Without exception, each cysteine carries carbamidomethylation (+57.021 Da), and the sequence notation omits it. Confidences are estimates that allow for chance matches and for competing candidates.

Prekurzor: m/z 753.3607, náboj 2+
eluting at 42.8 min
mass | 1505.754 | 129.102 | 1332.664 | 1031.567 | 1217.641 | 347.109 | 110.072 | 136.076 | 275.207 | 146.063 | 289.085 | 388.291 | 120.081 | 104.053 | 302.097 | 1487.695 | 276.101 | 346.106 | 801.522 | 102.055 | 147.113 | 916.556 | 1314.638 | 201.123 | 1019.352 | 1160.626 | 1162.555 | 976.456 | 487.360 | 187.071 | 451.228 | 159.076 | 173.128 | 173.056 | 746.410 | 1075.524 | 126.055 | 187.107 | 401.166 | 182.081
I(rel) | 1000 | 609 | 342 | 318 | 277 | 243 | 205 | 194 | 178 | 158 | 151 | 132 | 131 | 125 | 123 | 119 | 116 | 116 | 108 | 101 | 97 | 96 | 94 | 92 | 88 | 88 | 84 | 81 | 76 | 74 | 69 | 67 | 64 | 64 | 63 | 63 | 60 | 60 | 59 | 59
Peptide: [+42.0106]-MDGEDDSNLVIKK
Certainty: confident
Molecular formula: C62H104N16O25S
Calculated monoisotopic mass: 1504.7079 Da
Precursor error: -0.7 ppm
Explained intensity: 48%
Protein match: PSME3-interacting protein (Psme3ip1, Q91WE2)
Position in protein: 1-13
Observed mass: 1504.707 Da
Order not fixed by the main ion series: S7-L9
Matched peaks: Imm-E at 102.055; Imm-M at 104.053; y1-H2O at 129.102; a1 at 146.063; y1 at 147.113; y2 at 275.207; b2 at 289.085; internal-DGE at 302.097; b3 at 346.106; y3 at 388.291; y4 at 487.360; y7 at 801.522; y9 at 1031.567; y10 at 1160.626; y11 at 1217.641; y12 at 1332.664

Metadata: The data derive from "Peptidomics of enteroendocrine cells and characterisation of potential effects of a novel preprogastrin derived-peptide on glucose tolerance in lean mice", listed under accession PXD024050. The sample material stems from Mus musculus. The peptides went into the measurement without being digested by a protease. Instrument = Q Exactive.